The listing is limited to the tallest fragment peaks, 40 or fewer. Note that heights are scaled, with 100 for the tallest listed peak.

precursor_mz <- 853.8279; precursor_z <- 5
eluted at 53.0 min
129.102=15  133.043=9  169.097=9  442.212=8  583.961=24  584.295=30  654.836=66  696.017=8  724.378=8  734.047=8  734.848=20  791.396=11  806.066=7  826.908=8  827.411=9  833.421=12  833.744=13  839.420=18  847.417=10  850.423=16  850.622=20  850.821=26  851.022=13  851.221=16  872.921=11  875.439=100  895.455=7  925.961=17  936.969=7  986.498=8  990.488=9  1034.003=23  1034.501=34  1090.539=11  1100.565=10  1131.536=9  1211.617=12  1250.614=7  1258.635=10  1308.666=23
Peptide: NSQTNKTEEVKEENLKNVLSETPAIC[+57.0215]PPQNTENQRPK
Reliability: very likely
PTMs: carbamidomethylation on C26
Chemical formula: C177H294N54O66S
Calculated monoisotopic mass: 4264.1030 Da
Mass error: +0.0 ppm
Intensity explained: 87%
Bonds covered: 14 of 36
From protein: WD repeat and HMG-box DNA-binding protein 1 (WDHD1, O75717)
Location: 983-1019
Species: Homo sapiens
Observed mass: 4264.103 Da
Fragment ions: 129.102 y(1)-18, 133.043 Imm-C(cam), 169.097 internal PA, 442.212 internal PAIC[+57.0215], 583.961 y(15)^3, 584.295 y(15)^3 13C, 654.836 y(11)^2, 696.017 b(18)^3, 734.848 y(12)^2, 791.396 y(13)^2, 826.908 y(14)^2, 827.411 y(14)^2 13C, 839.420 b(22)^3, 850.423 precursor-17^5, 850.622 precursor-17^5 13C, 850.821 precursor-17^5 13C2, 851.022 precursor-17^5 13C3, 872.921 b(15)^2, 875.439 y(15)^2, 895.455 b(24)^3, 925.961 y(16)^2, 936.969 b(16)^2, 986.498 y(8), 990.488 y(17)^2, 1034.003 y(18)^2, 1034.501 y(18)^2 13C, 1090.539 y(19)^2, 1131.536 b(10), 1211.617 y(10), 1258.635 b(22)^2, 1308.666 y(11)

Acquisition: The sample under study is from Homo sapiens. The proteins were cleaved with trypsin. Fragmentation was carried out by HCD.